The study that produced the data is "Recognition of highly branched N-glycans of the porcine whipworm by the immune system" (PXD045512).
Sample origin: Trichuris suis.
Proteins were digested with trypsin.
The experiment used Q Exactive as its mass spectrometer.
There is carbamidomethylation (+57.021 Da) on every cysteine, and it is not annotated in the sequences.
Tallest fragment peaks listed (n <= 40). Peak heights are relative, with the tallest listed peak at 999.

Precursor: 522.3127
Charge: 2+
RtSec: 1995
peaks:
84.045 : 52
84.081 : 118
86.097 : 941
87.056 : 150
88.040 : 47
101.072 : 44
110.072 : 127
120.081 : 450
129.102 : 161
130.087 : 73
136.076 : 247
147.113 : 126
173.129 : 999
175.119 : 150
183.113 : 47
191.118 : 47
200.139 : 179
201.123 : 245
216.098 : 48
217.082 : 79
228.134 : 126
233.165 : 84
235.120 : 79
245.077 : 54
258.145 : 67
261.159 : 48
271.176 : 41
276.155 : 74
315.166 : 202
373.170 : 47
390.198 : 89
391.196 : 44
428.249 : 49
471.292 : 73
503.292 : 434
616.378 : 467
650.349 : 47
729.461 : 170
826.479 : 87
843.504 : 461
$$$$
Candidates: {"SINLLSQLR": "99%"}
Modified residues: none
Calculated mass: 1042.6135 Da
Precursor error: -2.5 ppm
Share of listed intensity explained: 69%
Backbone bonds with an ion: 5 of 8
Precursor neutral mass: 1042.611 Da
Fragment annotation: imm. Q-NH3 at 84.045; imm. L/I at 86.097; imm. N at 87.056; imm. Q at 101.072; a2 at 173.129; y1 at 175.119; b2-H2O at 183.113; internal IN-CO at 200.139; b2 at 201.123; internal SQ at 216.098; internal IN at 228.134; y2-NH3 at 271.176; b3 at 315.166; b4 at 428.249; y4 at 503.292; y5 at 616.378; y6 at 729.461; y7-NH3 at 826.479; y7 at 843.504